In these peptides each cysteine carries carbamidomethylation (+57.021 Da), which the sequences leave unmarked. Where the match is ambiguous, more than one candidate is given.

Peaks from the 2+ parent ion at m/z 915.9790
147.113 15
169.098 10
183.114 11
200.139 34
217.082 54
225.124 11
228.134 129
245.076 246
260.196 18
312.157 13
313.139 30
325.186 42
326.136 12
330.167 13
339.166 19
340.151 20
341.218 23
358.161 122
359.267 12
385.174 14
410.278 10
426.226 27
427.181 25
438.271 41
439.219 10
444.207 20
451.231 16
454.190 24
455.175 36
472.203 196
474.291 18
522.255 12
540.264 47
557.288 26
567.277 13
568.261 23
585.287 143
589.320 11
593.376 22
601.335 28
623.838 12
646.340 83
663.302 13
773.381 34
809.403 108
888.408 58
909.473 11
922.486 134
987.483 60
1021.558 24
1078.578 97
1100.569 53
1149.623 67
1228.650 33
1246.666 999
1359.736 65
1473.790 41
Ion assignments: 147.113 y1 | 260.196 y2 | 359.267 y3 | 474.291 y4 | 589.320 y5 | 646.340 y6 | 809.403 y7 | 922.486 y8 | 1021.558 y9 | 1078.578 y10 | 1149.623 y11 | 1246.666 y12 | 623.838 y12++ | 1473.790 y14 | 245.076 b2 | 358.161 b3 | 472.203 b4 | 585.287 b5 | 909.473 b9 | 1228.650 y12-H2O | 340.151 b3-H2O | 454.190 b4-H2O | 455.175 b4-NH3 | 567.277 b5-H2O | 568.261 b5-NH3 | 217.082 a2 | 330.167 a3 | 444.207 a4 | 169.098 internal PA | 200.139 internal LN-CO | 228.134 internal LN | 325.186 internal NLP | 341.218 internal LNL | 438.271 internal LNLP | 601.335 internal PAGVLY
Candidate sequences:
* DELNLPAGVLYGDDVLK | 99%
PTMs: none | Formula: C82H131N19O28 | Calculated mass: 1829.9411 Da | Precursor mass error: +1.3 ppm | Source protein: Fructose-bisphosphate aldolase (SMACR_08213, A0A8S8ZDL3) | Position in protein: 5-21 | Cleavage: one end was not made by the enzyme | Residues the ladder does not order: D1-E2

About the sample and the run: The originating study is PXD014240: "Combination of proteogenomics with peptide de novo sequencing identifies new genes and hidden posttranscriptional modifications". The sample was sourced from Sordaria macrospora. Experimental condition: strain: R19027 (wild type); genotype: wild type; genome: PRJNA391581; material: mycelium; time: 7 days; medium: BMM liquid medium; method: trypsin digestion, pH 8. The peptides result from digestion with trypsin.